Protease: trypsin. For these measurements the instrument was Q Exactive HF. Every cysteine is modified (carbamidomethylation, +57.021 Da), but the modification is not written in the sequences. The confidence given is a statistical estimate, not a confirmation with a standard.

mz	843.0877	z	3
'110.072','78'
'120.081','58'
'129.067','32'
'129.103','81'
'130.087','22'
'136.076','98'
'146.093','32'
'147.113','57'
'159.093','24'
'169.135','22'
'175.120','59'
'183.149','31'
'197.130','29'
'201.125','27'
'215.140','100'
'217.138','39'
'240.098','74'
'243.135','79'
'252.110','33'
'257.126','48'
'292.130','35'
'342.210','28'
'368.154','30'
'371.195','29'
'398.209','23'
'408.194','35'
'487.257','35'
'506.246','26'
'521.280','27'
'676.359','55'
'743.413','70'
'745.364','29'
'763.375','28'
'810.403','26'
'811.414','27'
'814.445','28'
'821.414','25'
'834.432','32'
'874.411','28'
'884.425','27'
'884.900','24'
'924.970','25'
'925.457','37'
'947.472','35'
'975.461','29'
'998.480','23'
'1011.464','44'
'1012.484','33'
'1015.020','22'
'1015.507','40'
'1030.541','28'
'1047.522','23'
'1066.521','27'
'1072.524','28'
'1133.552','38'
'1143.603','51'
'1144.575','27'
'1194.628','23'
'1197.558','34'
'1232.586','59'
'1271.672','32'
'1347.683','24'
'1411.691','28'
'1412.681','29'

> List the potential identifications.
IEQQYQNVLTLWHESHINM(ox)K
Est. probability: 0.99
Next best: none

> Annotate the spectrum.
| m/z | ion |
|---|---|
| 110.072 | imm. H |
| 129.103 | y1-H2O |
| 130.087 | y1-NH3 |
| 136.076 | imm. Y |
| 147.113 | y1 |
| 159.093 | imm. W |
| 215.140 | a2 |
| 243.135 | b2 |
| 371.195 | b3 |
| 408.194 | y3 |
| 506.246 | y8²⁺ |
| 521.280 | y4 |
| 745.364 | y6 |
| 874.411 | y7 |
| 924.970 | y15-NH3²⁺ |
| 947.472 | y8-CH4SO |
| 1011.464 | y8 |
| 1015.020 | y16²⁺ |
| 1133.552 | y9-CH4SO |
| 1197.558 | y9 |
| 1347.683 | y11-CH4SO |
| 1411.691 | y11 |